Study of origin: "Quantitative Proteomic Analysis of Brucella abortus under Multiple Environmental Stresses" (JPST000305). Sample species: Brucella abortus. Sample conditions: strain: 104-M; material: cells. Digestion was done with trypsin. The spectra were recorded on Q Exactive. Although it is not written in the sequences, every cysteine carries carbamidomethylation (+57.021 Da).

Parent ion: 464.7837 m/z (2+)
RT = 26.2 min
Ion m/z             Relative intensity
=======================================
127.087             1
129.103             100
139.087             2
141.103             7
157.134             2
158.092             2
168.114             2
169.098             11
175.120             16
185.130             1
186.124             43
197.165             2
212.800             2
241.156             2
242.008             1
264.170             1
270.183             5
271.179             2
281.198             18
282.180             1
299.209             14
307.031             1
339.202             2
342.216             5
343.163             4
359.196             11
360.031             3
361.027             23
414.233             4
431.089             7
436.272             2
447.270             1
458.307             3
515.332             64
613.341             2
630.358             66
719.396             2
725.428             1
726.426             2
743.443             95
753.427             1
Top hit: GKLDGVAIR
Certainty: 99%
Bond coverage: 6 of 8; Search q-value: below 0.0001; Protein match: Glyceraldehyde-3-phosphate dehydrogenase (gap, Q57BF2); Protein positions: 226-234; Protein's organism: Brucella abortus; Precursor neutral mass: 927.553 Da
Peak identities: 743.44 -> y7; 630.36 -> y6; 515.33 -> y5; 186.12 -> b2; 281.20 -> b3-H2O; 175.12 -> y1; 299.21 -> b3; 169.10 -> b2-NH3; 342.22 -> y3-NH3; 343.16 -> internal DGVA; 414.23 -> b4; 458.31 -> y4; 436.27 -> y8++; 157.13 -> internal AI-CO; 271.18 -> y2-NH3; 168.11 -> b2-H2O; 158.09 -> y1-NH3; 725.43 -> y7-H2O; 282.18 -> b3-NH3; 185.13 -> internal AI